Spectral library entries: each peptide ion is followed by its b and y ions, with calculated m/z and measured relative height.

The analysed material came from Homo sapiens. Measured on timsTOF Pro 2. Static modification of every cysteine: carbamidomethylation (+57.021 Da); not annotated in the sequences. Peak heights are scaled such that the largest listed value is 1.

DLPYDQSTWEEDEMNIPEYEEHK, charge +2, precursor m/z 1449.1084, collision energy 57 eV
732.320;0.48 = b6
819.352;0.73 = b7
920.400;0.25 = b8
931.416;1.00 = y7
1044.500;0.95 = y8

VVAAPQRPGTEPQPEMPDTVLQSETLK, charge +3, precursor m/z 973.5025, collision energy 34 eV
666.357;0.78 = b13(2+)
705.378;0.79 = y6
714.883;0.76 = b14(2+)
722.431;0.51 = b7
818.462;0.69 = y7
844.925;1.00 = b16(2+)
1106.595;0.39 = b11
1107.565;0.06 = b21(2+)
1230.658;0.37 = y11
1361.698;0.53 = y12

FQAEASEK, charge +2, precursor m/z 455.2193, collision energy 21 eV
276.134;0.17 = b2
434.225;0.23 = y4
563.267;0.22 = y5
634.283;0.25 = b6
634.304;1.00 = y6
762.363;0.16 = y7
763.326;0.10 = b7

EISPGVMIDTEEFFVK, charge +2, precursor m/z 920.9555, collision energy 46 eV
393.250;0.81 = y3
540.318;0.43 = y4
669.361;0.34 = y5
798.403;0.57 = y6
1014.478;0.57 = y8
1127.562;0.73 = y9
1258.602;1.00 = y10
1357.671;0.26 = y11

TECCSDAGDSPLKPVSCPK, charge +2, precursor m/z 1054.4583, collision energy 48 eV
391.128;0.59 = b3
491.228;0.67 = y4
551.159;0.54 = b4
687.349;0.72 = y6
753.218;1.00 = b6
815.444;0.42 = y7
824.255;0.57 = b7
996.303;0.31 = b9
1025.581;0.36 = y9
1227.640;0.20 = y11

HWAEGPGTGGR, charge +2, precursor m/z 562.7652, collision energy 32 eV
324.146;0.26 = b2
447.231;0.49 = y5
524.225;0.67 = b4
601.305;1.00 = y7
730.348;0.39 = y8
801.385;0.59 = y9
987.464;0.44 = y10

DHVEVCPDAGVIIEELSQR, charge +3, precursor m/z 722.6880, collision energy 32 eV
352.162;0.43 = b3
370.655;0.53 = b6(2+)
390.210;0.57 = y3
437.735;1.00 = y7(2+)
481.204;0.57 = b4
503.294;0.70 = y4
512.214;0.68 = b9(2+)
540.724;0.67 = b10(2+)
580.273;0.38 = b5
590.259;0.67 = b11(2+)
632.336;0.84 = y5
703.343;0.79 = b13(2+)
740.303;0.47 = b6
761.379;0.47 = y6
767.864;0.99 = b14(2+)
793.896;0.53 = y14(2+)
874.463;0.71 = y7
952.383;0.45 = b8
987.547;0.57 = y8
1080.442;0.32 = b10
1143.637;0.32 = y10
1179.510;0.47 = b11
1292.594;0.27 = b12